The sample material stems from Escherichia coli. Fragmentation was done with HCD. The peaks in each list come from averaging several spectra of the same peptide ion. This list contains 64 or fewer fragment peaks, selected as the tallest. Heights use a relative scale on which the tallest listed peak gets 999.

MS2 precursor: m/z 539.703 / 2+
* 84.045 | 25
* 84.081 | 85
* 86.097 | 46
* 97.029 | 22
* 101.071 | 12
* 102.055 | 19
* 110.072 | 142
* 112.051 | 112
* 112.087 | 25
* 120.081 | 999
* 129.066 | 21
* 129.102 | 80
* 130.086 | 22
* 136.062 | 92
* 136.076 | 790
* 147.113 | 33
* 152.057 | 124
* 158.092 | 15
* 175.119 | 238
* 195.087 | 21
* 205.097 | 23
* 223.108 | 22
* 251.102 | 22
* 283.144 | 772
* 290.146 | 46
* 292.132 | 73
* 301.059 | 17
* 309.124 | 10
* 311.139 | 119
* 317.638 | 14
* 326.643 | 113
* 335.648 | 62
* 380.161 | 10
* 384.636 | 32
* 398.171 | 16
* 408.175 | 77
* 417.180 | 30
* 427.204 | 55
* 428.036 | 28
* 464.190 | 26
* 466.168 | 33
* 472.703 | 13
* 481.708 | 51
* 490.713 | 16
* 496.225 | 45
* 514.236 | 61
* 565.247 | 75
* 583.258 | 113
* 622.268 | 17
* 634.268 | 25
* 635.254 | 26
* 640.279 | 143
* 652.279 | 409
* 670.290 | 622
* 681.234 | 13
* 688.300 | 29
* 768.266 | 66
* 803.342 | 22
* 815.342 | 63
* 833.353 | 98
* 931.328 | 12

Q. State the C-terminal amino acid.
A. Residue: arginine (R).

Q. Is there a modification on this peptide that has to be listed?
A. Yes. Reportable: phosphorylation on S4.

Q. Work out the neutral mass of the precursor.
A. 1077.391 Da, which is the difference m/z − 1.00728 multiplied by 2.

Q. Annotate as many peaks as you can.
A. imm(H) = 110.07, imm(R-NH3) = 112.09, imm(F) = 120.08, imm(Y) = 136.08, y1-NH3 = 158.09, y1 = 175.12, YS-CO internal = 223.11, YS internal = 251.10, a2 = 283.14, y2 = 290.15, y5-H3PO4++ = 292.13, b2 = 311.14, y6-H3PO4++ = 335.65, b3-H2O = 380.16, y6++ = 384.64, b3 = 398.17, y7-H3PO4++ = 417.18, y3 = 427.20, y7++ = 466.17, precursor-H3PO4++ = 490.71, y4-H2O = 496.23, y4 = 514.24, y5-H3PO4 = 583.26, y6-H3PO4 = 670.29, y5 = 681.23, y6 = 768.27, y7-H3PO4 = 833.35, y7 = 931.33

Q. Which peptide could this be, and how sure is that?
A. FYSS[+79.9663]SHDR
Conf.: highly likely, 90%
Next best: FYSSS[+79.9663]HDR (less likely, 10%)
Positional isomers that this scan does not fully resolve.

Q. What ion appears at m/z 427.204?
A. mz=427.204; ion=y3; description=the last 3 residues (HDR), charge 1+

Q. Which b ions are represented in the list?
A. b2 and b3.